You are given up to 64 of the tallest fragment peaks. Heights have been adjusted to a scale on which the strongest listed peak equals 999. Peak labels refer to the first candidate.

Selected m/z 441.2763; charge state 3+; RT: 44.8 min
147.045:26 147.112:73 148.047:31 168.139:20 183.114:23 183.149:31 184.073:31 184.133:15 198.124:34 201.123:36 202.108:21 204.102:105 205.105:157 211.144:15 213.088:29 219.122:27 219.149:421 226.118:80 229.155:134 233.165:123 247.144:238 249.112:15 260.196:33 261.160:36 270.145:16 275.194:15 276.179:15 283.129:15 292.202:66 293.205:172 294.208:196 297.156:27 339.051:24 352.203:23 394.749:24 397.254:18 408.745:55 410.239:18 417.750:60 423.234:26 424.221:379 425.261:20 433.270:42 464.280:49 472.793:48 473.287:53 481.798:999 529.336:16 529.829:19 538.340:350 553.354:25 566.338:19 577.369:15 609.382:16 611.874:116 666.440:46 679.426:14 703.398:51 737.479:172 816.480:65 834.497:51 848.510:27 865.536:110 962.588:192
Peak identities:
| m/z | ion |
|---|---|
| 147.112 | y1 |
| 260.196 | y2 |
| 397.254 | y3 |
| 553.354 | y4 |
| 666.440 | y5 |
| 737.479 | y6 |
| 865.536 | y7 |
| 433.270 | y7++ |
| 962.588 | y8 |
| 481.798 | y8++ |
| 538.340 | y9++ |
| 611.874 | y10++ |
| 247.144 | b2 |
| 848.510 | y7-NH3 |
| 473.287 | y8-NH3++ |
| 529.829 | y9-NH3++ |
| 219.149 | a2 |
| 183.149 | int(LP-CO) |
| 198.124 | int(PQ-CO) |
| 211.144 | int(LP) |
| 226.118 | int(PQ) |
| 233.165 | int(FL-CO) |
| 261.160 | int(FL) |
| 297.156 | int(PQA) |
| 410.239 | int(LPQA) |
| 566.338 | int(PQAIR) |
| 703.398 | int(PQAIRH) |
Match: VFLPQAIRHLK (99%)
Chemical formula: C63H104N18O13; Precursor mass error: +3.1 ppm; Share of listed intensity explained: 62%; Bonds covered: 10 of 10; Protein match: Speckle targeted PIP5K1A-regulated poly(A) polymerase (TUT1, Q9H6E5); Residues: 864-874; Protein's organism: Homo sapiens; Stretches of unproven order: none

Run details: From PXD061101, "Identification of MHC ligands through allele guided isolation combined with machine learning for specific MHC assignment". The specimen is from Homo sapiens. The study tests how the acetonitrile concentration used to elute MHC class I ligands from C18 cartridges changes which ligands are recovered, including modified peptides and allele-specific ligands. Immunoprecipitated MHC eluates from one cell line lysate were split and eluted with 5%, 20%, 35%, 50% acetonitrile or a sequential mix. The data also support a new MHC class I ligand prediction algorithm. W6/32 immunoprecipitation of MHC class I from CHAPS lysates, TFA elution, split onto C18 Sep-Pak with 5/20/35/50% ACN or sequential elution, C18 desalting; nanoLC (EASY-nLC 1200, C18-AQ, 44 min) on Orbitrap Exploris 480 / Q Exactive, DDA. Conditions of this sample: strain: LP-1; material: cell line MHC class I immunopeptides; extract: 35% acetonitrile C18 elution. Protease: none. Dissociation method: HCD.